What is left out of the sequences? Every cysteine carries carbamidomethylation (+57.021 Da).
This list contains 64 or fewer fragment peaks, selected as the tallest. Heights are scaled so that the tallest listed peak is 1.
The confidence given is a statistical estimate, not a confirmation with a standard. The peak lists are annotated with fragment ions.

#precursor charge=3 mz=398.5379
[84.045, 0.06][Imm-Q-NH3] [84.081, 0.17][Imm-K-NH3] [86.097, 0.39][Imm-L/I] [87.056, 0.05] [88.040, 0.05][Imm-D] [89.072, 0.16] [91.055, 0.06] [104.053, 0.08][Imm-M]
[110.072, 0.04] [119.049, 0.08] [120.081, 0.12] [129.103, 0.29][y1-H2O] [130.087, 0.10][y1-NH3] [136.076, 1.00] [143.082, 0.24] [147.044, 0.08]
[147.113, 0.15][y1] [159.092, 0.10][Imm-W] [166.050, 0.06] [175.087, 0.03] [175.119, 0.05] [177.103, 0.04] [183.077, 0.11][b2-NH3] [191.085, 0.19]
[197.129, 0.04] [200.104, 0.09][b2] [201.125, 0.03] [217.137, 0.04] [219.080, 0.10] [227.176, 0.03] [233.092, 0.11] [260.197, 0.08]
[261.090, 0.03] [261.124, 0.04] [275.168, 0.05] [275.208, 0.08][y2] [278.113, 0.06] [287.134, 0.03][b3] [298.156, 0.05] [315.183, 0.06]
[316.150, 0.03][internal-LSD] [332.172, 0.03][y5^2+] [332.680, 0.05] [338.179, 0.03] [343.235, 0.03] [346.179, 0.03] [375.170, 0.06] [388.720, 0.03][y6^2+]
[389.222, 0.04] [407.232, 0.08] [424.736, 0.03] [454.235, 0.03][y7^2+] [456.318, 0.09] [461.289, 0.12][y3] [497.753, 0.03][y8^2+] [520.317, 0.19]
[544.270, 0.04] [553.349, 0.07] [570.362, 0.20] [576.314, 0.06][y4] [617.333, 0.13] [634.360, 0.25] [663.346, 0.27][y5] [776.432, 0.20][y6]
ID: AQSMLSDWKK
Conf.: 99%
Competing matches: nothing close
Mods: none
Chemical formula: C52H84N14O16S
Monoisotopic mass: 1192.5910 Da
Error: +0.7 ppm
Matched intensity: 37%
Bond coverage: 8 of 9
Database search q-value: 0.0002
Taxon: Segatella baroniae
Precursor neutral mass: 1192.592 Da
Order not shown by the fragments: A1-Q2

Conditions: Source organism: Segatella baroniae B14. Recorded for this sample: strain: B14; material: cells; medium: M2-B. Proteolytic enzyme: trypsin. The mass spectrometer used was Q Exactive HF, with HCD as the fragmentation method.